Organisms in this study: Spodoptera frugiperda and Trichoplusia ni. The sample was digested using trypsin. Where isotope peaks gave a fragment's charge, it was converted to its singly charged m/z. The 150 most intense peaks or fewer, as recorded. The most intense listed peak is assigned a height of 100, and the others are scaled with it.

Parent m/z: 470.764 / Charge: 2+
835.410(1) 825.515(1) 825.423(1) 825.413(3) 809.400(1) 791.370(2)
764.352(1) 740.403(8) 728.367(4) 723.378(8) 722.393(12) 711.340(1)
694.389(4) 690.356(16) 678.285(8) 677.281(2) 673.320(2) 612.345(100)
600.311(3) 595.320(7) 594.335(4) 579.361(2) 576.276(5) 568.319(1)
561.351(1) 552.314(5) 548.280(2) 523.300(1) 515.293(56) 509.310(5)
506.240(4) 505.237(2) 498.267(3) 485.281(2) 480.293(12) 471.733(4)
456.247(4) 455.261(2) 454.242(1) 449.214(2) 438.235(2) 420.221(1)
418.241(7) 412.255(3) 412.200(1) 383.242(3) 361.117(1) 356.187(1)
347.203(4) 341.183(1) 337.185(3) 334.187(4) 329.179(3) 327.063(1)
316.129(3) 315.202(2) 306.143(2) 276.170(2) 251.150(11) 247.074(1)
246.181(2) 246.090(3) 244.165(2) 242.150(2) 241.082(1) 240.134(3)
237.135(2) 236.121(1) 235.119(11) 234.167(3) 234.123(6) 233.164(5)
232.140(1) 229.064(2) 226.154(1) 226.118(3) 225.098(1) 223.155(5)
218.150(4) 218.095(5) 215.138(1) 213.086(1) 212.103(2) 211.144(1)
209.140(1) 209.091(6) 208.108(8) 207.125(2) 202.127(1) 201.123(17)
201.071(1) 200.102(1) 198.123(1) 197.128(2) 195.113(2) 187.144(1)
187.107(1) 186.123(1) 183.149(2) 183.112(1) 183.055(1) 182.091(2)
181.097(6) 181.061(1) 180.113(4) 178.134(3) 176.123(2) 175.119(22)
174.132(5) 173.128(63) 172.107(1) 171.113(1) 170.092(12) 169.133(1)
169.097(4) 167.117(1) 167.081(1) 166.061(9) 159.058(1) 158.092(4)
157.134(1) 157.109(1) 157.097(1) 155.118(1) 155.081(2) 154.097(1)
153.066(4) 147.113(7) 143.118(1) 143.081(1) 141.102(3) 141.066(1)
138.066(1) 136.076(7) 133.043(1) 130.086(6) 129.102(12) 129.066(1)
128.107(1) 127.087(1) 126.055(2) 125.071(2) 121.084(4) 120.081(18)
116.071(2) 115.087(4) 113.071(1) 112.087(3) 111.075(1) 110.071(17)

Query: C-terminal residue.
Arginine, R.

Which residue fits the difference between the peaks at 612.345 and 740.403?
Gap: 128.058 | Match: glutamine (Q) | Residue mass: 128.059

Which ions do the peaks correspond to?
| m/z | ion |
|---|---|
| 175.119 | y1 |
| 276.170 | y2 |
| 347.203 | y3 |
| 418.241 | y4 |
| 515.293 | y5 |
| 612.345 | y6 |
| 740.403 | y7 |
| 201.123 | b2 |
| 329.179 | b3 |
| 157.109 | y1-H2O |
| 158.092 | y1-NH3 |
| 498.267 | y5-NH3 |
| 595.320 | y6-NH3 |
| 722.393 | y7-H2O |
| 723.378 | y7-NH3 |
| 183.112 | b2-H2O |
| 173.128 | a2 |
| 115.087 | internal AA-CO |
| 141.102 | internal PA-CO |
| 143.081 | internal AA |
| 167.117 | internal PP-CO |
| 169.097 | internal PA |
| 195.113 | internal PP |
| 198.123 | internal QP-CO |
| 226.118 | internal QP |
| 240.134 | internal PAA |
| 242.150 | internal LQ |
| 337.185 | internal PPAA |
| 341.183 | internal PAAT |
| 438.235 | internal PPAAT |
| 112.087 | imm R-NH3 |
| 174.132 | a2 isotope |
| 176.123 | y1 isotope |
| 202.127 | b2 isotope |

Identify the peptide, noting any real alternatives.
SLQPPAATR, confident

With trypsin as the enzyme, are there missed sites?
No missed sites.

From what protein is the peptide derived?
Spectrin beta chain, non-erythrocytic 1 (LOC118278469, A0A9R0E5Y1, Spodoptera frugiperda), residues 1627 to 1635.